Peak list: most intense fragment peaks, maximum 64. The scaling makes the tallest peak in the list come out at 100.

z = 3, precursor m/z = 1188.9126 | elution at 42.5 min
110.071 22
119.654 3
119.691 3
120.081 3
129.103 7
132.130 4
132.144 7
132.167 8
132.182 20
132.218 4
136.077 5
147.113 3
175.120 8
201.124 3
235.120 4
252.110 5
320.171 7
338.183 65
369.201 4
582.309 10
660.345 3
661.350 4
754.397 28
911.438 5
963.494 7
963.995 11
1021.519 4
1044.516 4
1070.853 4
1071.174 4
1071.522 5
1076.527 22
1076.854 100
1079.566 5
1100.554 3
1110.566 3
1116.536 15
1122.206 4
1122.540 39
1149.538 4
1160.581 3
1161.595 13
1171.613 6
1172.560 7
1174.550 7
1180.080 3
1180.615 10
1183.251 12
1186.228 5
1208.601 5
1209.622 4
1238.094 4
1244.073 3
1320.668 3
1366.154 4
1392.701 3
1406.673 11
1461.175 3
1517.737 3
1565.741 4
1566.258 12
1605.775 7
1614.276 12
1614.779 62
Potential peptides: {"TVHPPLEEMDFVEDYARDLVEPLN[+0.9840]GAKEGHR": "85%"}
Modified residues: deamidation on N24; Theoretical neutral mass: 3563.6991 Da; Precursor error: +4.7 ppm; Bond coverage: 10 of 30; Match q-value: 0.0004; Observed mass: 3563.716 Da; Order not fixed by the main ion series: T1-V2, P5-D10, F11-D14, Y15-V20, P22-N24, G25-E28, G29-H30
Ion assignments: 110.071 = imm. H; 120.081 = imm. F; 136.077 = imm. Y; 175.120 = y1; 201.124 = b2; 320.171 = b3-H2O; 338.183 = b3; 369.201 = y3; 754.397 = y7; 963.494 = y17(2+); 963.995 = y17(2+)+i; 1076.527 = y19-H2O(2+); 1079.566 = y10; 1122.206 = y29(3+); 1149.538 = b10; 1183.251 = precursor-NH3(3+); 1208.601 = y11; 1461.175 = b26-H2O(2+); 1565.741 = y27(2+); 1605.775 = y28-NH3(2+); 1614.276 = y28(2+)

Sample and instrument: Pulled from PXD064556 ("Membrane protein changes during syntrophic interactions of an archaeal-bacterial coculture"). The study's record names Nitratidesulfovibrio vulgaris str. Hildenborough and Methanococcus maripaludis S2. Sample details: treatment: monoculture; material: whole cells; medium: CCMA medium, anaerobic, 37 °C; time: stationary phase. Proteolysis was carried out with trypsin. The spectra come from Orbitrap Exploris 480, and fragmentation was by HCD.